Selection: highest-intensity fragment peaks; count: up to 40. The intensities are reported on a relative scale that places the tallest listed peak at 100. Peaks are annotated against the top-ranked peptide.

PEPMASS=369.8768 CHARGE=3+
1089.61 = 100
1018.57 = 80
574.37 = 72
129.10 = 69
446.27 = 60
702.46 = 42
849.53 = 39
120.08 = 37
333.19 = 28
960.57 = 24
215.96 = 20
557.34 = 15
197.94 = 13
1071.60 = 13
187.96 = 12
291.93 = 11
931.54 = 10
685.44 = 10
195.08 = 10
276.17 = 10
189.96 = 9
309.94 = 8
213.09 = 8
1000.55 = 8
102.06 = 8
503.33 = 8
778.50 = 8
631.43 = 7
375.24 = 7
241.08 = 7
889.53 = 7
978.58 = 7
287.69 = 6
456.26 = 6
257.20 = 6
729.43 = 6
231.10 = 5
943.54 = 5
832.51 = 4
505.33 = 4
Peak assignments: {"333.19": "y3", "446.27": "y4", "574.37": "y5", "287.69": "y5²⁺", "702.46": "y6", "849.53": "y7", "978.58": "y8", "931.54": "b7", "1018.57": "b8", "557.34": "y5-NH3", "685.44": "y6-NH3", "832.51": "y7-NH3", "960.57": "y8-H2O", "241.08": "b2-H2O", "102.06": "a1", "231.10": "a2", "257.20": "int(KK)", "276.17": "int(FK)", "120.08": "imm. F"}
Interpretation: EEFKKIRSA 99%
Modified residues: none
Calculated monoisotopic mass: 1106.6084 Da
Precursor mass error: +0.1 ppm
Intensity explained: 58%
Backbone bonds with an ion: 8 of 8
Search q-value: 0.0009
Neutral mass: 1106.609 Da
Order not shown by the fragments: none

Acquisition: Sample from Homo sapiens. Experimental condition: strain: HCT116; material: colon cancer cells. Prep note: protease digestion skipped. Source instrument: Orbitrap Fusion Lumos.